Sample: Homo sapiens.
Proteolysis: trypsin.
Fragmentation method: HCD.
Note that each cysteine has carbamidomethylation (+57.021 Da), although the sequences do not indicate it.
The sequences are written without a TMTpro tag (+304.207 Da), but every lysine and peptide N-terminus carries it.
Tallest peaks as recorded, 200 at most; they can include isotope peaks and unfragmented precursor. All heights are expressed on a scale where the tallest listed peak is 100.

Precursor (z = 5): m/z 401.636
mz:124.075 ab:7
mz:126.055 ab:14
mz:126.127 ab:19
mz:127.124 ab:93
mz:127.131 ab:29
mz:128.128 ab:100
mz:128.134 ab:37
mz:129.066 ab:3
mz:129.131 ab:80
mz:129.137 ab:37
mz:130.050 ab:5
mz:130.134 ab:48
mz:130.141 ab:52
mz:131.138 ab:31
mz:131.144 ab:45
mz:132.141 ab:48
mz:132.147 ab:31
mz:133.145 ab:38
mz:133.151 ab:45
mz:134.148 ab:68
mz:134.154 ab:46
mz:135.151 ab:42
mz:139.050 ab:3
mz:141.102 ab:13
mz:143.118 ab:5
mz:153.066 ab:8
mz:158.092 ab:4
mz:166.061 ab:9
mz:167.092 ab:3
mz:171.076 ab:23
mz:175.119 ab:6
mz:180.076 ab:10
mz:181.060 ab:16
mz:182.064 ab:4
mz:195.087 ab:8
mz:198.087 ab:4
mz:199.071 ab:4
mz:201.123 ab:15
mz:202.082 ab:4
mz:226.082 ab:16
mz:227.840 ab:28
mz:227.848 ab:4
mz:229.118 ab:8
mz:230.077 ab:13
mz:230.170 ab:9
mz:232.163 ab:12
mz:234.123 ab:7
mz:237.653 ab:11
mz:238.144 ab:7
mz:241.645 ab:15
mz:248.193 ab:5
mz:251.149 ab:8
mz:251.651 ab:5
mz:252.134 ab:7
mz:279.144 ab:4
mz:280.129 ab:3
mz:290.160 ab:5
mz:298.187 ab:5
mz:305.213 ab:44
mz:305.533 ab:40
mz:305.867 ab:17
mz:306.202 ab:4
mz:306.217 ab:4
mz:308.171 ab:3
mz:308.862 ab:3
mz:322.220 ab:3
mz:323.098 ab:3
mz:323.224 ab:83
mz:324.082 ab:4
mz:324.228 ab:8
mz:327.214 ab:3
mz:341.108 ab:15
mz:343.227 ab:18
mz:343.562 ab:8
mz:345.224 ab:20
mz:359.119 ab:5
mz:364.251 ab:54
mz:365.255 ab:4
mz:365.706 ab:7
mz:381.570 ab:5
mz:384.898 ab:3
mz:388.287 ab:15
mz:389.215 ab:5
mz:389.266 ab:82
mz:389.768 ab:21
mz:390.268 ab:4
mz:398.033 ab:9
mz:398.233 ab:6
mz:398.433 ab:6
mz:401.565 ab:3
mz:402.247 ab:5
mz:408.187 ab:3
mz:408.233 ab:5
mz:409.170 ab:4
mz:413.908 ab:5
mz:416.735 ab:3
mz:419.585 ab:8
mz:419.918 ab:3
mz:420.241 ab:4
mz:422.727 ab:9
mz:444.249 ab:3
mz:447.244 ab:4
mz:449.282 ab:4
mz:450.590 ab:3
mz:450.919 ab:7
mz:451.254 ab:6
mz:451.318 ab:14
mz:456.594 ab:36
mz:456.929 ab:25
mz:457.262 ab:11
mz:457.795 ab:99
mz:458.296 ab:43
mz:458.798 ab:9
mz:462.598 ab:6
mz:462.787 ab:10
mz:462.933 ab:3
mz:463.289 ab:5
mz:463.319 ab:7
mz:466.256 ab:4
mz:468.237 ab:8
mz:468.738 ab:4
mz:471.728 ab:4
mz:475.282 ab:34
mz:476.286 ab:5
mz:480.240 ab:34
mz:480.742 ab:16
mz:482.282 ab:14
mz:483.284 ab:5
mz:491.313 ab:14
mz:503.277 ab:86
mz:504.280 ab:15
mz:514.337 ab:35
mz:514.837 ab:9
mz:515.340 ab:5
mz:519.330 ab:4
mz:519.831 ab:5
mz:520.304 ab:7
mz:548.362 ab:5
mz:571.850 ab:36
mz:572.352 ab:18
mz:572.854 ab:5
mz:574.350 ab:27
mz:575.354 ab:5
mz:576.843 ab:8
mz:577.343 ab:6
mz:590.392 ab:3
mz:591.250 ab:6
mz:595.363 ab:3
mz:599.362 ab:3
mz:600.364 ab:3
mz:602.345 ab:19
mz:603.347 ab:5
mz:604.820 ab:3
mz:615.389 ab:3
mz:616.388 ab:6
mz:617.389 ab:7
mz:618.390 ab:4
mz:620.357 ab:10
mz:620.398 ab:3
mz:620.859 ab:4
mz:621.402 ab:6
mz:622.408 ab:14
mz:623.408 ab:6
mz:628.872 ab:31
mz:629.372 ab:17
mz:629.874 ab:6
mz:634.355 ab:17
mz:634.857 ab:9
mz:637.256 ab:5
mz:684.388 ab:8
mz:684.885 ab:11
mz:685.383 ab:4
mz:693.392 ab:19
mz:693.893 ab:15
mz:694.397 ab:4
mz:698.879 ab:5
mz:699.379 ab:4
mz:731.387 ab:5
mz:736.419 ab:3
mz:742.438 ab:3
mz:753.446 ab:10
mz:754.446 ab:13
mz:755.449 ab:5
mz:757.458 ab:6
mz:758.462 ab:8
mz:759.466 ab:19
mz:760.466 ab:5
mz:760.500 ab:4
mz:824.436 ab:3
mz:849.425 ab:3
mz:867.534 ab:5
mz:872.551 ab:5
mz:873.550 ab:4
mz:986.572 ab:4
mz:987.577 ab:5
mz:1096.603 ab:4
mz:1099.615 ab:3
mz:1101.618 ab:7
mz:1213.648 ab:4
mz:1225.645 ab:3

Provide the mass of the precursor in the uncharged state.
2003.144 Da, calculated as (m/z − 1.00728) × 5.

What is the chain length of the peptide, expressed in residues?
12 residues in total.

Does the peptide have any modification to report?
Negative.

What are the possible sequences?
QSVENDIHGLRK
Assignment confidence: very high, 98%

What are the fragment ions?
reporter at 126.13, reporter at 127.12, reporter at 127.13, reporter at 128.13, reporter at 128.13, reporter at 129.13, reporter at 129.14, reporter at 130.13, reporter at 130.14, reporter at 131.14, reporter at 131.14, reporter at 132.14, reporter at 132.15, reporter at 133.15, reporter at 133.15, reporter at 134.15, reporter at 134.15, reporter at 135.15, tag ion at 305.21, y5³⁺ at 305.53, y5³⁺ M+1 at 305.87, y5³⁺ M+2 at 306.20, internal IHG at 308.17, internal GLR at 327.21, internal END-H2O at 341.11, y6³⁺ at 343.23, y6³⁺ M+1 at 343.56, internal END at 359.12, y7³⁺ at 381.57, y4²⁺ at 389.27, y4²⁺ M+1 at 389.77, y4²⁺ M+2 at 390.27, precursor-H2O⁵⁺ at 398.03, precursor-NH3⁵⁺ at 398.23, precursor-NH3⁵⁺ M+1 at 398.43, y8³⁺ at 419.59, y8³⁺ M+1 at 419.92, y5-NH3²⁺ at 449.28, y1 at 451.32, y5²⁺ at 457.80, y5²⁺ M+1 at 458.30, y5²⁺ M+2 at 458.80, y9³⁺ at 462.60, y9³⁺ M+1 at 462.93, b2-NH3 at 503.28, b2-NH3 M+1 at 504.28, y6²⁺ at 514.34, y6²⁺ M+1 at 514.84, y6²⁺ M+2 at 515.34, b2 at 520.30, y7²⁺ at 571.85, y7²⁺ M+1 at 572.35, y7²⁺ M+2 at 572.85, y2-NH3 at 590.39, b3-NH3 at 602.35, b3-NH3 M+1 at 603.35, y8-NH3²⁺ at 620.36, y8-NH3²⁺ M+1 at 620.86, y8²⁺ at 628.87, y8²⁺ M+1 at 629.37, y8²⁺ M+2 at 629.87, y9-H2O²⁺ at 684.39, y9-NH3²⁺ at 684.89, y9-NH3²⁺ M+1 at 685.38, y9²⁺ at 693.39, y9²⁺ M+1 at 693.89, y9²⁺ M+2 at 694.40, b4-NH3 at 731.39, y4-NH3 at 760.50

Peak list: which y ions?
y1, y4, y5, y6, y7, y8 and y9.